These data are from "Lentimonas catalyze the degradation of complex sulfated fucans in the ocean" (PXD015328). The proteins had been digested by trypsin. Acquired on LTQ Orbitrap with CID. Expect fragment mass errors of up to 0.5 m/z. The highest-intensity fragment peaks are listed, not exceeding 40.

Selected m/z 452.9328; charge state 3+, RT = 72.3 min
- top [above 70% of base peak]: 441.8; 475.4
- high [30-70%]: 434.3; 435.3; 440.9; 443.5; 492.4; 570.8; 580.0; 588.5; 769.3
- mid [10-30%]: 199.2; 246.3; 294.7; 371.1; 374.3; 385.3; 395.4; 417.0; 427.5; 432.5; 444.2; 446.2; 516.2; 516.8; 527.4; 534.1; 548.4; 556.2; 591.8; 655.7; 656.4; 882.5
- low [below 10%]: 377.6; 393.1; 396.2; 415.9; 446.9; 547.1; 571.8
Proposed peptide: VAN[Deamidated]LQELITQAR (0.65); VANLQ[Deamidated]ELITQAR (0.25)
Observed mass: 1355.777 Da
What each peak is, taking the likeliest candidate:
y2 246.3
y3 374.3
y4 475.4
y5 588.5
y7(2+) 415.9
b5 527.4
b6 656.4
b7(2+) 385.3
b8 882.5
b8(2+) 441.8
b9(2+) 492.4
b11(2+) 591.8